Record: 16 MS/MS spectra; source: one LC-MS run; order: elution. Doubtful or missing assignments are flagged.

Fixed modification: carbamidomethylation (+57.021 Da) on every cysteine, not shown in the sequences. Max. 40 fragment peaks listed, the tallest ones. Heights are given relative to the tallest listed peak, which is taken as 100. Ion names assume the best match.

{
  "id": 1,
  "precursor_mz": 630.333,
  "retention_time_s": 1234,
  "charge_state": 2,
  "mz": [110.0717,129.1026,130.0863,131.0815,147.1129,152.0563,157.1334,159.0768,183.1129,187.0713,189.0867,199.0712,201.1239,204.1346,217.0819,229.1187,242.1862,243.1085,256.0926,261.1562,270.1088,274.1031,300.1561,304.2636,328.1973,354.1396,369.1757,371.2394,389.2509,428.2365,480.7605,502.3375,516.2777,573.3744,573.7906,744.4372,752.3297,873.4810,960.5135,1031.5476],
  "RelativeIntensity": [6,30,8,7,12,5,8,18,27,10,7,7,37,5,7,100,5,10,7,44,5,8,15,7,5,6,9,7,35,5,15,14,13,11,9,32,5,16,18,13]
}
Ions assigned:
m/z 129.1026: y1-18
m/z 130.0863: y1-17
m/z 131.0815: AS-28 internal
m/z 147.1129: y1
m/z 159.0768: AS internal
m/z 187.0713: DA internal
m/z 189.0867: SE-28 internal
m/z 199.0712: SE-18 internal
m/z 201.1239: a2
m/z 204.1346: y2
m/z 217.0819: SE internal
m/z 229.1187: b2
m/z 242.1862: LK internal
m/z 243.1085: GNA internal
m/z 256.0926: DAS-18 internal
m/z 261.1562: y3
m/z 274.1031: DAS internal
m/z 300.1561: b3
m/z 369.1757: b4-18
m/z 371.2394: y4-18
m/z 389.2509: y4
m/z 428.2365: y9-18^2
m/z 480.7605: y10^2
m/z 502.3375: y5
m/z 516.2777: y11^2
m/z 573.3744: y6
m/z 573.7906: y12^2
m/z 744.4372: y8
m/z 873.4810: y9
m/z 960.5135: y10
m/z 1031.5476: y11
Candidates, best first:
- LDASEGNALKGGK, probability 99%
Explained intensity: 88%
Neutral mass: 1258.651 Da

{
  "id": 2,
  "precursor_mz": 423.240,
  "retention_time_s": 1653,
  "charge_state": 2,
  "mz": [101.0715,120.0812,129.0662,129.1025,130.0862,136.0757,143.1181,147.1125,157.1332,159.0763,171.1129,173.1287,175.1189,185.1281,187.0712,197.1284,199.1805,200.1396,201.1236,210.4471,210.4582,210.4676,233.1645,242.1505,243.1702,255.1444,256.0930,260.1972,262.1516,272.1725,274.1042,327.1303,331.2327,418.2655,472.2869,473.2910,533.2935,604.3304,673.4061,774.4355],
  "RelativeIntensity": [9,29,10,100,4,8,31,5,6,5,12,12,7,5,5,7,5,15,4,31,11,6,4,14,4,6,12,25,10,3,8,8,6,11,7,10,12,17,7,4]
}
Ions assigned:
m/z 101.0715: a2
m/z 129.0662: b2
m/z 201.1236: y4-17^2
m/z 242.1505: b3
m/z 243.1702: y2-17
m/z 256.0930: ADS-18 internal
m/z 260.1972: y2
m/z 274.1042: ADS internal
m/z 331.2327: y3
m/z 418.2655: y4
m/z 533.2935: y5
m/z 604.3304: y6
m/z 774.4355: y8
Candidates, best first:
- AGLADSAKI, probability 99%
Explained intensity: 27%
Neutral mass: 844.465 Da

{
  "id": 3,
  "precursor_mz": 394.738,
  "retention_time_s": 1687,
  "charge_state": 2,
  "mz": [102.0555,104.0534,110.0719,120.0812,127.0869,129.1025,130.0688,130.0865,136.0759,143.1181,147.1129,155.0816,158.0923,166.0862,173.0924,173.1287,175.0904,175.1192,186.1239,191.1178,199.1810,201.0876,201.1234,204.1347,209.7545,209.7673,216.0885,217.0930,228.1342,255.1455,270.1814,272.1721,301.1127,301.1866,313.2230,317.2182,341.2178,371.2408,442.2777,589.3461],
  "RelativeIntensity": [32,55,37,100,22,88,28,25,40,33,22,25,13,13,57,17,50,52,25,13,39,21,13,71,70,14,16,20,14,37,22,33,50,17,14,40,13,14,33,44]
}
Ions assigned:
m/z 104.0534: immonium M
m/z 129.1025: y1-18
m/z 130.0865: y1-17
m/z 147.1129: y1
m/z 175.0904: a2
m/z 186.1239: y2-18
m/z 204.1347: y2
m/z 317.2182: y3
Candidates, best first:
- MAGVIIGK, probability 90%
Explained intensity: 28%
Neutral mass: 787.461 Da

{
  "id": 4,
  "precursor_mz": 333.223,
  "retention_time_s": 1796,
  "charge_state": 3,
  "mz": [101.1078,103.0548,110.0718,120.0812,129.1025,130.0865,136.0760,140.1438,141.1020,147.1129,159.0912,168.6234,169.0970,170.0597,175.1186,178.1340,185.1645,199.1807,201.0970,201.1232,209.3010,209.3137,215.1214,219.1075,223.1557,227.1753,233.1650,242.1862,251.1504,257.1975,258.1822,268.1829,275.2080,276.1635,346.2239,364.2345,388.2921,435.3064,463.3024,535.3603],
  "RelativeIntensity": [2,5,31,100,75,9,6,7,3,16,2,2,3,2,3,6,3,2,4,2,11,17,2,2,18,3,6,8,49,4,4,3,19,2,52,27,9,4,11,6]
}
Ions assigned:
m/z 101.1078: immonium K
m/z 110.0718: immonium H
m/z 120.0812: immonium F
m/z 129.1025: y1-18
m/z 130.0865: y1-17
m/z 147.1129: y1
m/z 199.1807: LL-28 internal
m/z 223.1557: a2
m/z 227.1753: LL internal
m/z 242.1862: LK internal
m/z 251.1504: b2
m/z 257.1975: y2-18
m/z 258.1822: y2-17
m/z 268.1829: y4^2
m/z 275.2080: y2
m/z 346.2239: b3-18
m/z 364.2345: b3
m/z 388.2921: y3
m/z 435.3064: a4
m/z 463.3024: b4
m/z 535.3603: y4
Candidates, best first:
- HLLVFLKK, probability 99%
Explained intensity: 84%
Neutral mass: 996.647 Da

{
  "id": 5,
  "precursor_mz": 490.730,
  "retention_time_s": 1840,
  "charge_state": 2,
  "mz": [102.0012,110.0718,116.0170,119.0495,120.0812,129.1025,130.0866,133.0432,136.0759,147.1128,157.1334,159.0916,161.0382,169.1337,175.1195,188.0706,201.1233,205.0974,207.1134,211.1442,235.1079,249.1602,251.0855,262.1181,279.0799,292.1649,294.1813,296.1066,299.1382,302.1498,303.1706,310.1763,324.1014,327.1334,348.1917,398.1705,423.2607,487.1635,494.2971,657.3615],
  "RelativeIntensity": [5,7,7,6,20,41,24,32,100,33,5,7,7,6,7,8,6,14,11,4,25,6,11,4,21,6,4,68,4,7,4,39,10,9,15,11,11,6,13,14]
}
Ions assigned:
m/z 129.1025: y1-18
m/z 130.0866: y1-17
m/z 133.0432: a1
m/z 136.0759: immonium Y
m/z 147.1128: y1
m/z 207.1134: YA-28 internal
m/z 235.1079: YA internal
m/z 292.1649: y2-18
m/z 296.1066: a2
m/z 299.1382: YY-28 internal
m/z 310.1763: y2
m/z 324.1014: b2
m/z 327.1334: YY internal
m/z 348.1917: YAL internal
m/z 398.1705: YYA internal
m/z 423.2607: y3
m/z 487.1635: b3
m/z 494.2971: y4
m/z 657.3615: y5
Candidates, best first:
- CYYALYK, probability 99%
Explained intensity: 74%
Neutral mass: 979.445 Da

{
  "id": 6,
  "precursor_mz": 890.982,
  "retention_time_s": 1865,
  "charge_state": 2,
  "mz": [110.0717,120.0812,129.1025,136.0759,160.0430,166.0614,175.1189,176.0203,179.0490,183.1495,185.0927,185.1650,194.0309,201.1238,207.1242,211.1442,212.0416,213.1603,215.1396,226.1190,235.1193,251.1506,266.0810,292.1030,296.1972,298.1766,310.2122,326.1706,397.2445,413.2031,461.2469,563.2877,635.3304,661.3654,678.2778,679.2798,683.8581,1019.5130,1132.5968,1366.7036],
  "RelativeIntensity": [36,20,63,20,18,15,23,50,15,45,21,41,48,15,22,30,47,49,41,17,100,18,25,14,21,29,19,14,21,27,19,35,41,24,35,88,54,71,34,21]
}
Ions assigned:
m/z 110.0717: immonium H
m/z 175.1189: y1
m/z 185.1650: a2
m/z 213.1603: b2
m/z 296.1972: b3-18
m/z 397.2445: b4-18
m/z 461.2469: y4
m/z 635.3304: y12^2
m/z 683.8581: y13^2
m/z 1019.5130: y10
m/z 1132.5968: y11
m/z 1366.7036: y13
Candidates, best first:
- VLTTPHLGASTIEAQSR, probability 90%
Explained intensity: 32%
Neutral mass: 1779.949 Da

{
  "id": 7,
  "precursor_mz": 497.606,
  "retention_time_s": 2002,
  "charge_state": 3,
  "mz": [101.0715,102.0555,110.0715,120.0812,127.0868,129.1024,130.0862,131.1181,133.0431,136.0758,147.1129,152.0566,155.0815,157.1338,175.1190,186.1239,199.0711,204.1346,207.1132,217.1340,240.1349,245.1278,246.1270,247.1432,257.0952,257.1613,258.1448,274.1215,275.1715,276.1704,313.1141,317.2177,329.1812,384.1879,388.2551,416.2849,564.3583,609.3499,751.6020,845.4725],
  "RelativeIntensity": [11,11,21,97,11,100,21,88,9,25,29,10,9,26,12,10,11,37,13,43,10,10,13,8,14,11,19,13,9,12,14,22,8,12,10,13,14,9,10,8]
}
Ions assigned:
m/z 101.0715: immonium Q
m/z 102.0555: immonium E
m/z 120.0812: immonium F
m/z 129.1024: y1-18
m/z 130.0862: y1-17
m/z 133.0431: immonium C(cam)
m/z 147.1129: y1
m/z 246.1270: a2
m/z 257.1613: y2-18
m/z 258.1448: y2-17
m/z 274.1215: b2
m/z 275.1715: y2
m/z 329.1812: SLQ internal
m/z 388.2551: y3
m/z 609.3499: y10^2
m/z 845.4725: y7
Candidates, best first:
- LCPFKESLQIQK, probability 90%
Explained intensity: 46%
Neutral mass: 1489.796 Da

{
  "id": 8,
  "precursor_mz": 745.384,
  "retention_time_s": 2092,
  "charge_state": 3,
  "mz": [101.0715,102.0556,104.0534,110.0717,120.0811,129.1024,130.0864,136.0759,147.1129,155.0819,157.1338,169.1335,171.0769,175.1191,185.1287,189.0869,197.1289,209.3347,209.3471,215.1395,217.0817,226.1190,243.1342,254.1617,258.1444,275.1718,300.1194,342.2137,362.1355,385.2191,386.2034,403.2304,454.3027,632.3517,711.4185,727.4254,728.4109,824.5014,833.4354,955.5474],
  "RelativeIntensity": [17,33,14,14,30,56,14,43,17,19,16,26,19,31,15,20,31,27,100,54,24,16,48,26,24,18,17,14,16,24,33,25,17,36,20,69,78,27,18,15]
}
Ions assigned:
m/z 101.0715: immonium Q
m/z 102.0556: immonium E
m/z 104.0534: immonium M
m/z 129.1024: y1-18
m/z 130.0864: y1-17
m/z 147.1129: y1
m/z 215.1395: a2
m/z 243.1342: b2
m/z 258.1444: y2-17
m/z 275.1718: y2
m/z 385.2191: y3-18
m/z 386.2034: y3-17
m/z 403.2304: y3
m/z 711.4185: b6
m/z 824.5014: b7
m/z 833.4354: y7
m/z 955.5474: b8
Candidates, best first:
- LEVNRVIMTSEESETIQQK, probability 90%
Explained intensity: 39%
Neutral mass: 2233.130 Da

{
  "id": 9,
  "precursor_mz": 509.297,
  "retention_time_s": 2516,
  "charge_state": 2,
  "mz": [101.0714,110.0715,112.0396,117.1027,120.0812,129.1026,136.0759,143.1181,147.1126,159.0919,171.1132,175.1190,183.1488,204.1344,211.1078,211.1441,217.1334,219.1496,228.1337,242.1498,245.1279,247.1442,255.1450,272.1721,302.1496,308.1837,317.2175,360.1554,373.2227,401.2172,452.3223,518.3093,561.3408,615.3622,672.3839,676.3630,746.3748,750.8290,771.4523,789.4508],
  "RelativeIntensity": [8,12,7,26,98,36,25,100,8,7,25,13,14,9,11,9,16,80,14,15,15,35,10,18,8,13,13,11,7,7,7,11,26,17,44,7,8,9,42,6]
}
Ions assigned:
m/z 120.0812: immonium F
m/z 175.1190: y1
m/z 217.1334: PF-28 internal
m/z 219.1496: a2
m/z 245.1279: PF internal
m/z 247.1442: b2
m/z 255.1450: y2-17
m/z 272.1721: y2
m/z 302.1496: GPF internal
m/z 308.1837: y5^2
m/z 401.2172: FVGP internal
m/z 518.3093: y4
m/z 615.3622: y5
m/z 672.3839: y6
m/z 771.4523: y7
Candidates, best first:
- VFVGPFVPR, probability 99%
Explained intensity: 50%
Neutral mass: 1016.579 Da

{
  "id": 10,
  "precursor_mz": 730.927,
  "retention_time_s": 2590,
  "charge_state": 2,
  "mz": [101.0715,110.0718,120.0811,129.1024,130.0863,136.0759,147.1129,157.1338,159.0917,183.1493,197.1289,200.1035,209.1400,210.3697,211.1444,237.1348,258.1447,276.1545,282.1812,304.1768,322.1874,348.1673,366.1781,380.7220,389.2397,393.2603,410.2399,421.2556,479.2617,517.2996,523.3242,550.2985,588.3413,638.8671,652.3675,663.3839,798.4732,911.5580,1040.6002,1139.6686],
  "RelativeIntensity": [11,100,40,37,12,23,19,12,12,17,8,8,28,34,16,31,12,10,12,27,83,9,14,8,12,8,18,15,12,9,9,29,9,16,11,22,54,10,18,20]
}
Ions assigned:
m/z 101.0715: immonium Q
m/z 110.0718: immonium H
m/z 129.1024: y1-18
m/z 130.0863: y1-17
m/z 147.1129: y1
m/z 157.1338: a2
m/z 183.1493: IP-28 internal
m/z 200.1035: AQ internal
m/z 209.1400: HV-28 internal
m/z 211.1444: IP internal
m/z 237.1348: HV internal
m/z 258.1447: y2-18
m/z 276.1545: y2
m/z 282.1812: PLA internal
m/z 304.1768: b3-18
m/z 322.1874: b3
m/z 348.1673: HVE-18 internal
m/z 366.1781: HVE internal
m/z 380.7220: b7^2
m/z 389.2397: y3
m/z 393.2603: a4
m/z 410.2399: PLAQ internal
m/z 421.2556: b4
m/z 479.2617: IHVE internal
m/z 517.2996: y4
m/z 523.3242: PLAQL internal
m/z 550.2985: b5
m/z 588.3413: y5
m/z 638.8671: y11^2
m/z 652.3675: PLAQLE internal
m/z 663.3839: b6
m/z 798.4732: y7
m/z 911.5580: y8
m/z 1040.6002: y9
m/z 1139.6686: y10
Candidates, best first:
- AIHVEIPLAQLEK, probability 99%
Explained intensity: 86%
Neutral mass: 1459.839 Da

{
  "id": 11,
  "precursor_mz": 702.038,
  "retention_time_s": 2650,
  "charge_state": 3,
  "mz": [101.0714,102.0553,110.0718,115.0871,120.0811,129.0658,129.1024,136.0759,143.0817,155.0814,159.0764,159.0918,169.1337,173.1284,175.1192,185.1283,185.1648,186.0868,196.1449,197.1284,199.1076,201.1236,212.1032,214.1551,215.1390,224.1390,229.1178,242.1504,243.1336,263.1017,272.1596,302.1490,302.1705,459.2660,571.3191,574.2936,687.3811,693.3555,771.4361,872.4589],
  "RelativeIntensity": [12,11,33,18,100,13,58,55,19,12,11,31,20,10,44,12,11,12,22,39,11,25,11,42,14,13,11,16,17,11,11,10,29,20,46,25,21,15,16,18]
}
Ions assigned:
m/z 101.0714: immonium Q
m/z 102.0553: immonium E
m/z 129.1024: b2^2
m/z 136.0759: immonium Y
m/z 175.1192: y1
m/z 459.2660: y4
m/z 574.2936: y5
m/z 687.3811: y6
m/z 872.4589: y8
Candidates, best first:
- KKYEALAADLEGQIDNLGR, probability 90%
Explained intensity: 28%
Neutral mass: 2103.092 Da

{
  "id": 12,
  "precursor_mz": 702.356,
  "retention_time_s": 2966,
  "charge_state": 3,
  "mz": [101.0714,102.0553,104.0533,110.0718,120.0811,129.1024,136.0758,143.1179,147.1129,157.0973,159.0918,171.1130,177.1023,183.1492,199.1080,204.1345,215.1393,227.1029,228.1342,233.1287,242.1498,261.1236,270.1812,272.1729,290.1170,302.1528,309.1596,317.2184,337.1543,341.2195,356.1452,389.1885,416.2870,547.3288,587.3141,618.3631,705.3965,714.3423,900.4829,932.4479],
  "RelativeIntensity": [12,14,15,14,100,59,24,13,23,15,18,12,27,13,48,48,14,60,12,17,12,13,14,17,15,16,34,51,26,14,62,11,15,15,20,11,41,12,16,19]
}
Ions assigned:
m/z 102.0553: immonium E
m/z 104.0533: immonium M
m/z 120.0811: immonium F
m/z 129.1024: a2
m/z 143.1179: LG-28 internal
m/z 147.1129: y1
m/z 157.0973: b2
m/z 171.1130: LG internal
m/z 199.1080: PE-28 internal
m/z 204.1345: y2
m/z 227.1029: PE internal
m/z 270.1812: VLG internal
m/z 290.1170: SAM internal
m/z 302.1528: AMV internal
m/z 317.2184: y3
m/z 356.1452: PEE internal
m/z 389.1885: SAMV internal
m/z 416.2870: y4
m/z 547.3288: y5
m/z 587.3141: y11^2
m/z 618.3631: y6
m/z 705.3965: y7
m/z 714.3423: b7
m/z 932.4479: b9
Candidates, best first:
- VGGENKEFAPEEISAMVLGK, probability 99%
Explained intensity: 71%
Neutral mass: 2104.046 Da

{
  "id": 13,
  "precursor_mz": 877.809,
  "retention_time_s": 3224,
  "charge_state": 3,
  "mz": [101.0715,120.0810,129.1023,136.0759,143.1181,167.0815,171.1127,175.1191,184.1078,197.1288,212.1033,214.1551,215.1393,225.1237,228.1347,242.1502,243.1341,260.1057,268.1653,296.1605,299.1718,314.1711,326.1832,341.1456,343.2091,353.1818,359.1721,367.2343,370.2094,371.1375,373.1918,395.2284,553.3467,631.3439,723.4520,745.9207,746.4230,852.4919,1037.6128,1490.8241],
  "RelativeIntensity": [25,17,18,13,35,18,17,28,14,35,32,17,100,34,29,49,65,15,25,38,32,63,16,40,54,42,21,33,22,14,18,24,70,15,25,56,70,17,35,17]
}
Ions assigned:
m/z 101.0715: immonium Q
m/z 143.1181: AV-28 internal
m/z 171.1127: AV internal
m/z 175.1191: y1
m/z 184.1078: PN-28 internal
m/z 212.1033: PN internal
m/z 214.1551: QL-28 internal
m/z 215.1393: a2
m/z 225.1237: b2-18
m/z 228.1347: VQ internal
m/z 242.1502: QL internal
m/z 243.1341: b2
m/z 260.1057: QM internal
m/z 268.1653: GLP internal
m/z 296.1605: b3-18
m/z 299.1718: AVQ internal
m/z 314.1711: b3
m/z 326.1832: y3-17
m/z 341.1456: PNE internal
m/z 343.2091: y3
m/z 370.2094: QLQ internal
m/z 373.1918: LQM internal
m/z 395.2284: b4-18
m/z 553.3467: y5
m/z 723.4520: y7
m/z 745.9207: y14^2
m/z 746.4230: y14^2 iso1
m/z 852.4919: y8
m/z 1037.6128: y10
m/z 1490.8241: y14
Candidates, best first:
- ELAVQLQMLDPNEIGKEGLPLPAR, probability 90%
Explained intensity: 83%
Neutral mass: 2630.405 Da

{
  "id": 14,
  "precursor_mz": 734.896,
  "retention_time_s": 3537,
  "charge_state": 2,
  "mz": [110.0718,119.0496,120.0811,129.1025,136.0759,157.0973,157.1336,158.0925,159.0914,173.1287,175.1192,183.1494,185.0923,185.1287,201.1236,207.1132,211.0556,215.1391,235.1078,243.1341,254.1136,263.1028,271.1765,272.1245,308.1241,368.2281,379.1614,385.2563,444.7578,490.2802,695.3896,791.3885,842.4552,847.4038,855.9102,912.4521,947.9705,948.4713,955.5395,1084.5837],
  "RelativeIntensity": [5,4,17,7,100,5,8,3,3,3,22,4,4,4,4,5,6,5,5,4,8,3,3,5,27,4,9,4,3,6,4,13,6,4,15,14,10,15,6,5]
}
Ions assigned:
m/z 120.0811: immonium F
m/z 136.0759: immonium Y
m/z 157.0973: a2
m/z 158.0925: y1-17
m/z 173.1287: SL-28 internal
m/z 175.1192: y1
m/z 185.0923: b2
m/z 201.1236: SL internal
m/z 215.1391: LE-28 internal
m/z 243.1341: LE internal
m/z 254.1136: b3-18
m/z 271.1765: y2-17
m/z 272.1245: b3
m/z 368.2281: y3-17
m/z 385.2563: y3
m/z 695.3896: y5
m/z 842.4552: y6
m/z 955.5395: y7
m/z 1084.5837: y8
Candidates, best first:
- PSSLELFYFPIR, probability 99%
Explained intensity: 56%
Neutral mass: 1467.777 Da

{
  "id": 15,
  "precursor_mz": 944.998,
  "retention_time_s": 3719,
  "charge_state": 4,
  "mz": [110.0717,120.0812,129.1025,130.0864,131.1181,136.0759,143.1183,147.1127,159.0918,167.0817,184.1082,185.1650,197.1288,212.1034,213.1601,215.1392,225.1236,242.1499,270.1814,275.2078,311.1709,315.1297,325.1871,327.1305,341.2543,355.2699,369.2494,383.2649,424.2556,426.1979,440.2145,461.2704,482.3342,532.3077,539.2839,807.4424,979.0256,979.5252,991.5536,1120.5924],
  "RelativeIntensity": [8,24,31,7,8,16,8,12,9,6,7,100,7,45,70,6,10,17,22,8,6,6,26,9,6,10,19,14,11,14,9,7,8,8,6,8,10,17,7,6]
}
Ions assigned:
m/z 120.0812: immonium F
m/z 129.1025: y1-18
m/z 130.0864: y1-17
m/z 147.1127: y1
m/z 184.1082: NP-28 internal
m/z 185.1650: a2
m/z 197.1288: LT-18 internal
m/z 212.1034: NP internal
m/z 213.1601: b2
m/z 215.1392: LT internal
m/z 270.1814: LVG internal
m/z 275.2078: y2
m/z 311.1709: PNV internal
m/z 315.1297: AQD internal
m/z 325.1871: PNL internal
m/z 327.1305: DPN internal
m/z 341.2543: a4
m/z 369.2494: b4
m/z 383.2649: LVGI internal
m/z 424.2556: PNLV internal
m/z 426.1979: PNVD internal
m/z 440.2145: DPNL internal
m/z 461.2704: y4
m/z 482.3342: b5
m/z 532.3077: y5
m/z 807.4424: y7
m/z 979.0256: y18^2
m/z 979.5252: y18^2 iso1
m/z 991.5536: y9
m/z 1120.5924: y10
Candidates, best first:
- VLVGILTANRDENPNVDPNLVAQDVEALFQAGEKK, probability 90%
Explained intensity: 84%
Neutral mass: 3775.963 Da

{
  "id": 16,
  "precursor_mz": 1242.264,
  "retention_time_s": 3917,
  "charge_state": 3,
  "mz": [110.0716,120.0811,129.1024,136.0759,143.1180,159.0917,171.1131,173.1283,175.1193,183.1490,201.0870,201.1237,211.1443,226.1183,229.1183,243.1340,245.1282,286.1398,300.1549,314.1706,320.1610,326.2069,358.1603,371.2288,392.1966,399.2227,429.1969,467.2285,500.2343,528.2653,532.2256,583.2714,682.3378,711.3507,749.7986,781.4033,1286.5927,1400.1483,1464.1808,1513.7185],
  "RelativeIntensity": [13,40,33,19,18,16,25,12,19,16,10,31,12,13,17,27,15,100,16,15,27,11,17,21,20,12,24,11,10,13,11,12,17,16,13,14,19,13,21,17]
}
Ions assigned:
m/z 143.1180: a2
m/z 171.1131: b2
m/z 175.1193: y1
m/z 286.1398: b3
m/z 300.1549: ADL internal
m/z 314.1706: LEA internal
m/z 358.1603: DLE internal
m/z 371.2288: a4
m/z 399.2227: b4
m/z 429.1969: ADLE internal
m/z 528.2653: b5
m/z 682.3378: b7-18
m/z 781.4033: b8-18
Candidates, best first:
- VADLEATVQNLTSLVESMRDSMAQLTSECEQLR, probability 60%
Neutral mass: 3723.770 Da

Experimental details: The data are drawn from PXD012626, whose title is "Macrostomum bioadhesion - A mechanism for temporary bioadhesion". organism=Macrostomum lignano. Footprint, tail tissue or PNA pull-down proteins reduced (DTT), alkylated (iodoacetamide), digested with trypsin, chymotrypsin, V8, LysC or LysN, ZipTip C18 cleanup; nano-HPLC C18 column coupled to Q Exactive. Cleavage enzyme: trypsin. Instrument: Q Exactive (fragmentation by HCD).